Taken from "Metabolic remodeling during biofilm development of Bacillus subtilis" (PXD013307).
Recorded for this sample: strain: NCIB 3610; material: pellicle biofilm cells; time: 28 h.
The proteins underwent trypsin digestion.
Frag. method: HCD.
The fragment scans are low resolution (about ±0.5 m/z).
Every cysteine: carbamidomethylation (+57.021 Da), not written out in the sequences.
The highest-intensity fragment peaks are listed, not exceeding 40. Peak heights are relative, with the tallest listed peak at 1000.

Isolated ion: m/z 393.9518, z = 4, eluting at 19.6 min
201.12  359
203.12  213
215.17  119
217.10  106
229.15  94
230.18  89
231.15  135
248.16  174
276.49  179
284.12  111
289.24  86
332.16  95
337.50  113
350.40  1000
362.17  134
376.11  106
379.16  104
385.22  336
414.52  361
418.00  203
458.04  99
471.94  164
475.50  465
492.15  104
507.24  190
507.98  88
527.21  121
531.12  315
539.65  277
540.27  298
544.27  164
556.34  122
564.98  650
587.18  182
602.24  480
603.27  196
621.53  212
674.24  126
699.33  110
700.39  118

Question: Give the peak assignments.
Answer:
414.52 y7^2
471.94 y8^2 +D
507.24 y9^2 +A
564.98 y10^2 +D
621.53 y11^2 +L
217.10 b2 +TD
332.16 b3 +D
544.27 b10^2

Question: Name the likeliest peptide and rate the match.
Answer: TDDLDADGKRPIEK (confidence 0.99)

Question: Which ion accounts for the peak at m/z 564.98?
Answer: The identity of the m/z 564.98 peak is y10^2: the last 10 residues (DADGKRPIEK), charge 2+.

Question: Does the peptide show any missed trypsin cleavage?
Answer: Yes, 1: after K9.

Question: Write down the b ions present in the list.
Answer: b2, b3 and b10.